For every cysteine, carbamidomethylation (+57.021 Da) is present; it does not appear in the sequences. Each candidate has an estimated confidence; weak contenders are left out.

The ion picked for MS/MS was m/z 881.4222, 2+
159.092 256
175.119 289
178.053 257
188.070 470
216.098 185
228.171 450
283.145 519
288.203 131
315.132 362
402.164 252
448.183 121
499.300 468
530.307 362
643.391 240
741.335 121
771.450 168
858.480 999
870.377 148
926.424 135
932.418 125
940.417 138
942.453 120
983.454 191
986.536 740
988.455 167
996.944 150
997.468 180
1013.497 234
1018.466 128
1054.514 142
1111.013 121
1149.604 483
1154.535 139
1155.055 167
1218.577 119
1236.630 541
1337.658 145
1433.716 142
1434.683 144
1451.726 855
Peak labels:
175.119  y1
288.203  y2
530.307  y4
643.391  y5
771.450  y6
858.480  y7
986.536  y8
1149.604  y9
1236.630  y10
1451.726  y13
1433.716  y13-H2O
1434.683  y13-NH3
283.145  a2
216.098  QS internal
Hits:
- FYGGTSYQSQINQIR | fairly confident
Calculated monoisotopic mass: 1760.8482 Da
Precursor error: -10.4 ppm
Explained intensity: 52%
Organism: Mus musculus
Termini: one end was not made by the enzyme
Order taken from the database: F1-Y2, G3-T5, N12-Q13

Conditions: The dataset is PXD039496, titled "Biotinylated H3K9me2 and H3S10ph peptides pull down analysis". Sample organism: Mus musculus. Recorded for this sample: strain: EGFP-SSC cell line; material: spermatogonial stem cell lysate; treatment: H3S10ph peptide bait; time: 48 h differentiation co-culture; extract: biotin-streptavidin peptide pull-down, on-bead digest. Proteolysis: trypsin. Instrument = Orbitrap Fusion Lumos. Multiply charged fragments may be listed at their singly charged m/z, since the data were charge-deconvoluted.